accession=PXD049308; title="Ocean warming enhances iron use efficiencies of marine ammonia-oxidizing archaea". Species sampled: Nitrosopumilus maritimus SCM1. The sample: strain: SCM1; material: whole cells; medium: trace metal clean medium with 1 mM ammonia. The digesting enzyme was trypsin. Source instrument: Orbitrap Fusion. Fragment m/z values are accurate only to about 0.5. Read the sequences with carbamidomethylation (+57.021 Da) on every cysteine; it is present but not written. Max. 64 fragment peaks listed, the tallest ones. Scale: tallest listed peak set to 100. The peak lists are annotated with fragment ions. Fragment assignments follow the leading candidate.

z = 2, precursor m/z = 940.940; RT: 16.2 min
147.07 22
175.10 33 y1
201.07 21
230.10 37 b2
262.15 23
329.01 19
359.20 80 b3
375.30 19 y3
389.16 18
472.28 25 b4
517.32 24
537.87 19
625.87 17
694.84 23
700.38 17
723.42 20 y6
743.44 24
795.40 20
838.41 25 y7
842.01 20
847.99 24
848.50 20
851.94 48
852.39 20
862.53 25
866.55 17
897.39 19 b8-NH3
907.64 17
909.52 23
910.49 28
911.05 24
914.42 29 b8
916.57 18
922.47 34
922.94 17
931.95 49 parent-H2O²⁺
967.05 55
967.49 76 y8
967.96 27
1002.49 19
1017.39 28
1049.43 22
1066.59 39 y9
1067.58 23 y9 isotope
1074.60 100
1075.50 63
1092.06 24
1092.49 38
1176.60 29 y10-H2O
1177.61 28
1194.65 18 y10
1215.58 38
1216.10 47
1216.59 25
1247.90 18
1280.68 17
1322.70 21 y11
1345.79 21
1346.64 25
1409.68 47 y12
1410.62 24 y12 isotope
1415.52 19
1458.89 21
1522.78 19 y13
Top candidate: TQEISQQVEDSM[Oxidation]NSIR 99%
Elemental formula: C74H125N23O32S; Calculated mass: 1879.8582 Da; Backbone bonds with an ion: 11 of 15; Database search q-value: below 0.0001; Organism: Nitrosopumilus maritimus; Residues whose order the peaks leave open: T1-Q2, S11-N13, S14-I15